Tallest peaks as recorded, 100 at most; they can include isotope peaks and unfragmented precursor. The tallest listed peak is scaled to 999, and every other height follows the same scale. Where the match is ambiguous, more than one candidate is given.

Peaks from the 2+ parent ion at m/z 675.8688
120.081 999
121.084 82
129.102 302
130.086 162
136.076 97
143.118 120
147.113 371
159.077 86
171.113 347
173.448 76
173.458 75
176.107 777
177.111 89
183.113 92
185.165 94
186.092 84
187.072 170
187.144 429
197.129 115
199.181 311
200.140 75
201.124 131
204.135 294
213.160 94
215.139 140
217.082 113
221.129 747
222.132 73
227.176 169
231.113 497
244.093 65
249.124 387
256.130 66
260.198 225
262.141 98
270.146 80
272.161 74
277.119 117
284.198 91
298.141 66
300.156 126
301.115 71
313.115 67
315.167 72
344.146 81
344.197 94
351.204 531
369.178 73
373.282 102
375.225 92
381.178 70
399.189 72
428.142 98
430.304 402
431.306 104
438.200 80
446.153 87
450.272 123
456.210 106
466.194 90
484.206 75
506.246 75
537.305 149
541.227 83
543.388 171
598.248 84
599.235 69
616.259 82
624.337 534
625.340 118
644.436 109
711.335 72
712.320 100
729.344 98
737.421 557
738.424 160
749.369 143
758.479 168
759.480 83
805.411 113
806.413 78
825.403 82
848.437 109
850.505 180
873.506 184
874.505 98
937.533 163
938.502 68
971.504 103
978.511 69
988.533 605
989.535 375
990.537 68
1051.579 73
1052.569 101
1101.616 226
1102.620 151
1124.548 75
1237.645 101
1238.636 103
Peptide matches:
1. IGENSIISSVFGK [99%]
Modifications: none
Chemical formula: C60H99N15O20
Calculated monoisotopic mass: 1349.7191 Da
Error: +2.9 ppm
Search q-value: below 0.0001
Organism: Fusobacterium nucleatum
Neutral mass: 1349.723 Da
Fragment ions:
120.08  Imm-F
121.08  Imm-F iso1
129.10  y1-H2O
130.09  y1-NH3
143.12  a2
147.11  y1
171.11  b2
204.14  y2
272.16  a3
300.16  b3
301.12  GEN internal
315.17  NSI internal
351.20  y3
450.27  y4
484.21  b5-NH3
537.31  y5
624.34  y6
625.34  y6 iso1
737.42  y7
738.42  y7 iso1
850.51  y8
937.53  y9
1051.58  y10
1237.65  y12

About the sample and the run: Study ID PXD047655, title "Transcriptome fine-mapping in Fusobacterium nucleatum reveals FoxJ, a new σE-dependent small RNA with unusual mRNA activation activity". The sample under study is from Fusobacterium nucleatum subsp. nucleatum ATCC 23726. Experimental condition: strain: ATCC 23726; material: cells; genome: NZ_CP028109.1. Proteins were subjected to digestion with trypsin. The spectra come from Orbitrap Fusion, and fragmentation was by HCD.